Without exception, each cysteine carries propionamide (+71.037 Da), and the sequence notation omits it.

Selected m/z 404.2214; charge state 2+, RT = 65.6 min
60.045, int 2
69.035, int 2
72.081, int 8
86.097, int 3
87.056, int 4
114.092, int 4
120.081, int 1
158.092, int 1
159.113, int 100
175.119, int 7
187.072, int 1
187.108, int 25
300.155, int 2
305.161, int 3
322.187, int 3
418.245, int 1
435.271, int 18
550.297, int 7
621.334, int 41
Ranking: {"SVADLFR": 0.99}
Error: -0.5 ppm
Share of listed intensity explained: 96%
Cleavages seen: 5 of 6
Observed mass: 806.428 Da
Peak annotations:
y1 175.119
y2 322.187
y3 435.271
y4 550.297
y5 621.334
b2 187.108
y1-NH3 158.092
y2-NH3 305.161
y3-NH3 418.245
a1 60.045
a2 159.113
int AD 187.072
int ADL 300.155
imm(V) 72.081
imm(L/I) 86.097
imm(F) 120.081

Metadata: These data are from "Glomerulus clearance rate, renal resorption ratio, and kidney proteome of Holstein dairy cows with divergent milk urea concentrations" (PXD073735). Species of origin: Bos taurus. The sample: strain: German Holstein; material: kidney cortex and medulla; medium: total mixed ration, 15% crude protein. Peptides were produced with trypsin as the protease. Instrument = Q Exactive HF.